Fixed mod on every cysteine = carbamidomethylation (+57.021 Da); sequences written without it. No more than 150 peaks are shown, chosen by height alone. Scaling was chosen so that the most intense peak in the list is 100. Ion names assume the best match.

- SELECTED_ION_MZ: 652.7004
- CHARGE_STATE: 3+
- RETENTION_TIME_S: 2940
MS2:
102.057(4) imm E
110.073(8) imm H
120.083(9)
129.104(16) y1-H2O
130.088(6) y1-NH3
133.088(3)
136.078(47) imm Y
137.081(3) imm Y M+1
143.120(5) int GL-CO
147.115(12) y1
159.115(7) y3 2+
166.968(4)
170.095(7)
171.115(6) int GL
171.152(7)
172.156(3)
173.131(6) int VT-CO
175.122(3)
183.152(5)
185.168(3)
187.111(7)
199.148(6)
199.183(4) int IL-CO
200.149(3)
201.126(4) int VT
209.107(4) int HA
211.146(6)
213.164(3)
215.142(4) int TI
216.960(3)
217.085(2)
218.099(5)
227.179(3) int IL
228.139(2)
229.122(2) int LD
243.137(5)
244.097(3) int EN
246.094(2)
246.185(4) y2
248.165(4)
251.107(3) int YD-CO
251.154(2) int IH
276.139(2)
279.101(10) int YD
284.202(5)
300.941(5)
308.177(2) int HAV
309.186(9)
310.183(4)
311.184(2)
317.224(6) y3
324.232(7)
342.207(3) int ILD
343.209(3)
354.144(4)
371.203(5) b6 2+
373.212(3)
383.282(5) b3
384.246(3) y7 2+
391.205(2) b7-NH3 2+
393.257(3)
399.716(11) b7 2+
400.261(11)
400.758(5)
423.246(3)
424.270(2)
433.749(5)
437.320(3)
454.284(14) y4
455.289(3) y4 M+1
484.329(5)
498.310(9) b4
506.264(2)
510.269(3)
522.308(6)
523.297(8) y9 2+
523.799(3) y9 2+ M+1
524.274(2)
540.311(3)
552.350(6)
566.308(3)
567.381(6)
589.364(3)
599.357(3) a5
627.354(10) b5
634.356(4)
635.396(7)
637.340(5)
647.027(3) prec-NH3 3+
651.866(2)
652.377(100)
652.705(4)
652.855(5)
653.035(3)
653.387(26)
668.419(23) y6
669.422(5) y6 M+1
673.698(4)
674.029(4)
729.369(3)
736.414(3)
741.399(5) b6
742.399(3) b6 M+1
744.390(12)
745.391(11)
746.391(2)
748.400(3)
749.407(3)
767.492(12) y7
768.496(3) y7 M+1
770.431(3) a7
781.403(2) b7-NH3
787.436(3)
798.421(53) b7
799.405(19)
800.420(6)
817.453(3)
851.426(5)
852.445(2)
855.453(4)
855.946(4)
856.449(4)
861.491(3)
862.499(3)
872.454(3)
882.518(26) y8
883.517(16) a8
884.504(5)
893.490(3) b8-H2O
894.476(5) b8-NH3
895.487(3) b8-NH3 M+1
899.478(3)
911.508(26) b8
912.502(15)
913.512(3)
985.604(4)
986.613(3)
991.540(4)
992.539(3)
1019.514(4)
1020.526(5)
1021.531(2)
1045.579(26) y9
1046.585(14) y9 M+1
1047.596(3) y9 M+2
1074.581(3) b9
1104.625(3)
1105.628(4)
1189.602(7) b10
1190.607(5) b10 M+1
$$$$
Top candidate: RILDENGLYDVTIHAVK (prob. 0.99)
Mods: none; Chemical formula: C87H142N24O27; Theoretical neutral mass: 1955.0476 Da; Matched intensity: 49%; Backbone bonds with an ion: 13 of 16; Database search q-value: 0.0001; Precursor neutral mass: 1955.079 Da

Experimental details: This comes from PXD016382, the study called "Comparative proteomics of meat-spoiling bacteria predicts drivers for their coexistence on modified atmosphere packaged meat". Sample details: material: bacterial cells; medium: meat simulation medium; time: exponential growth phase. Proteolytic enzyme: trypsin. Measured on Q Exactive HF-X (HCD).